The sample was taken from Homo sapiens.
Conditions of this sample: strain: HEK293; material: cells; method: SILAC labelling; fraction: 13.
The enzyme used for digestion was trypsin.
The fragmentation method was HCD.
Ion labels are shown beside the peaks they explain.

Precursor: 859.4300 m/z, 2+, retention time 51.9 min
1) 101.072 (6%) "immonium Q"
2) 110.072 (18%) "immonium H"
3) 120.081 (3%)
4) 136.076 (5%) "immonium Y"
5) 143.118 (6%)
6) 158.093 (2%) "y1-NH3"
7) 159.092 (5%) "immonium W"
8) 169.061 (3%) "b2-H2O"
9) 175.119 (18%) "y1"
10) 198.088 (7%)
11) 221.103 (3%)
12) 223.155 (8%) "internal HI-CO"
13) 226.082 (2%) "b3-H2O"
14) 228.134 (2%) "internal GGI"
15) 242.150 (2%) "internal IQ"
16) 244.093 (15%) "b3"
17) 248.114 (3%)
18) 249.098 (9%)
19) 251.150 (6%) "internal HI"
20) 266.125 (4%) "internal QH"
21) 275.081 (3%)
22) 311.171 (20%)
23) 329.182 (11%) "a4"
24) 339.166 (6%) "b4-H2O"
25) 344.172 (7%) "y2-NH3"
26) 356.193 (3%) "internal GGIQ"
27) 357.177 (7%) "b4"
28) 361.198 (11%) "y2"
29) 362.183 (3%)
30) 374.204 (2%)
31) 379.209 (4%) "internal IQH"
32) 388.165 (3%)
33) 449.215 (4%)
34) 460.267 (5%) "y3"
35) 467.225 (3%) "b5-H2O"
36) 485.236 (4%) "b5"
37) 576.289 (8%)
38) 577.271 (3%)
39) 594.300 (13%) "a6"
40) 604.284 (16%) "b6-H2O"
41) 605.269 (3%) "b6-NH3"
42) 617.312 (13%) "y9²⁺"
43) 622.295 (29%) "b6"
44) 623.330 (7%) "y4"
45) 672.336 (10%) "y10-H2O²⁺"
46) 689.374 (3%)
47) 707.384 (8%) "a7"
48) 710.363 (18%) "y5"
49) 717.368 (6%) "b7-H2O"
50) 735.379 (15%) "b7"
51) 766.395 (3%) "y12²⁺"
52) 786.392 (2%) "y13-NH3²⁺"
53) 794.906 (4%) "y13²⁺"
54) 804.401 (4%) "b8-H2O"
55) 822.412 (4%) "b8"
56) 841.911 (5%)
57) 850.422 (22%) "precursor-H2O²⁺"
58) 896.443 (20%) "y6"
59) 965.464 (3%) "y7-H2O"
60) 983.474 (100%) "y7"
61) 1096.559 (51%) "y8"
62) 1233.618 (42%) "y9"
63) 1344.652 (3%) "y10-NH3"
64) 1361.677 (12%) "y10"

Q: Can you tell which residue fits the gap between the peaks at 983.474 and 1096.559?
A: The residue mass of leucine or isoleucine (L/I) is 113.084, which matches the gap of 113.085.

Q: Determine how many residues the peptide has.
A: Residue count: 14.

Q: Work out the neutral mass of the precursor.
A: In daltons, 1716.845, from (m/z − 1.00728) × 2.

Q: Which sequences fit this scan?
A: EGGIQHISWSYVWR (confidence 99%)

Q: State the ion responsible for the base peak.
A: The peak at m/z 983.474 belongs to y7, i.e. the last 7 residues (SWSYVWR), charge 1+.

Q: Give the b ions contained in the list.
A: b3, b4, b5, b6, b7 and b8.